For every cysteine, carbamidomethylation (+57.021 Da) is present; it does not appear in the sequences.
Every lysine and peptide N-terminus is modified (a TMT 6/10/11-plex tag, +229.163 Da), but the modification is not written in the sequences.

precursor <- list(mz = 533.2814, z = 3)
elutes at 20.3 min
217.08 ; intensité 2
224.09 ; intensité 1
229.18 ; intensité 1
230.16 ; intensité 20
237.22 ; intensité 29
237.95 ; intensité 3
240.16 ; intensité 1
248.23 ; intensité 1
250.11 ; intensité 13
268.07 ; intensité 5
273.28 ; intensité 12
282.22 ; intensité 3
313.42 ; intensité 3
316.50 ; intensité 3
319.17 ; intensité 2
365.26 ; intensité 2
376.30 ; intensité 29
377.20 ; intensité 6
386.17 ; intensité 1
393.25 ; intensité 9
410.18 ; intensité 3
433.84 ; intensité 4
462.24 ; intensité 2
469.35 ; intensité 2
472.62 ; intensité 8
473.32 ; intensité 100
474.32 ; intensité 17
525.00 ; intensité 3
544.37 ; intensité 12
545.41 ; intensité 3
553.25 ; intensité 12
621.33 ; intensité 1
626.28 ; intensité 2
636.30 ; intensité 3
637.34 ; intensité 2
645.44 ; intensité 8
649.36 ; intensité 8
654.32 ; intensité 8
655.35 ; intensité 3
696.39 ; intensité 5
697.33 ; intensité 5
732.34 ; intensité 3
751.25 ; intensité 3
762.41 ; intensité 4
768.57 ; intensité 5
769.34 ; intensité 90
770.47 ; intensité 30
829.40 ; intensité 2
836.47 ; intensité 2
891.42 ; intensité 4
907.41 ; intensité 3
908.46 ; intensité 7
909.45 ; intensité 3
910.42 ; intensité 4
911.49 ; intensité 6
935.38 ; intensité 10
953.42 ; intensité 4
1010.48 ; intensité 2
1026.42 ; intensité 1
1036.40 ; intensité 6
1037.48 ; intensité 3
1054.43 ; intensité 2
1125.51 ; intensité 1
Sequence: YCTDPSTAPK
Probability correct: 0.99
Modified residues: only the fixed ones; Chemical formula: C64[13C]8H114N14[15N]2O22S; Monoisotopic mass: 1596.8223 Da; Bonds covered: 9 of 9; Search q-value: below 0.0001; Protein: Pancreatic secretory granule membrane major glycoprotein GP2 (Gp2, Q9D733); Observed mass: 1596.822 Da; Residues the ladder does not order: none
Fragment matches: 376.30 -> y1; 473.32 -> y2; 237.22 -> y2^2; 544.37 -> y3; 645.44 -> y4; 732.34 -> y5; 393.25 -> b1; 553.25 -> b2; 654.32 -> b3; 769.34 -> b4; 433.84 -> b5^2; 953.42 -> b6; 1054.43 -> b7; 1125.51 -> b8; 636.30 -> b3-18; 751.25 -> b4-18; 935.38 -> b6-18; 365.26 -> a1; 626.28 -> a3; 377.20 -> y1 13C; 474.32 -> y2 13C; 545.41 -> y3 13C; 637.34 -> b3-18 13C; 655.35 -> b3 13C; 770.47 -> b4 13C

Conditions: Material from Mus musculus was analysed. Digested with trypsin. Which instrument? Orbitrap Eclipse. Fragment m/z values are accurate only to about 0.5.